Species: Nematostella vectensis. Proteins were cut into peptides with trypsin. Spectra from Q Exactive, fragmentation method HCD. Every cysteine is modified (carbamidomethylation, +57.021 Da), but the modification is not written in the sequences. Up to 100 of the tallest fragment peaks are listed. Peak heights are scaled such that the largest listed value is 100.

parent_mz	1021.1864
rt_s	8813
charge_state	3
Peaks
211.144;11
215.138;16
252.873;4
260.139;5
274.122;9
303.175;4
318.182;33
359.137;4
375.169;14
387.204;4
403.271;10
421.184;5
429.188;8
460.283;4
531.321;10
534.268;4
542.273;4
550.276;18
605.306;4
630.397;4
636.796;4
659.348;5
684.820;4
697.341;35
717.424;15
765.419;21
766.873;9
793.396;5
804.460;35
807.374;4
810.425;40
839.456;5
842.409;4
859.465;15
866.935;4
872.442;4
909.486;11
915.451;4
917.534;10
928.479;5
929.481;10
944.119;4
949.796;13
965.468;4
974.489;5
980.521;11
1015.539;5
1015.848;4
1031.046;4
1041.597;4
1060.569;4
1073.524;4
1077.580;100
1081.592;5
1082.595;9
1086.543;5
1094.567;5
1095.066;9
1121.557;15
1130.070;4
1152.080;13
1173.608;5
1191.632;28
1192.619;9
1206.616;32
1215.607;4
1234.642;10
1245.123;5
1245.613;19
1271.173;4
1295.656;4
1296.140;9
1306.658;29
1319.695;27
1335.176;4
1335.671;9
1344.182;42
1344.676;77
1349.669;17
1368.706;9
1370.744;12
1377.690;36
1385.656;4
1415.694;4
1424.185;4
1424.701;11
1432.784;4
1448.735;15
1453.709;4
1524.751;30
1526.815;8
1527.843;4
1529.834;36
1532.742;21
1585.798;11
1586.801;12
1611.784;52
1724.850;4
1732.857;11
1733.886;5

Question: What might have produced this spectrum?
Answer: WNQLKDEDKDLFPLLECLSSVATALR - 0.90

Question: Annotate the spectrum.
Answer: 429.188 = b3, 460.283 = y4, 531.321 = y5, 542.273 = b4, 630.397 = y6, 636.796 = b10++, 684.820 = b11-NH3++, 717.424 = y7, 765.419 = y14++, 766.873 = b12++, 804.460 = y8, 917.534 = y9, 928.479 = b15++, 1077.580 = y10, 1130.070 = y20-H2O++, 1206.616 = y11, 1319.695 = y12, 1385.656 = b11, 1432.784 = y13, 1529.834 = y14, 1532.742 = b12, 1611.784 = b13-H2O, 1724.850 = b14-H2O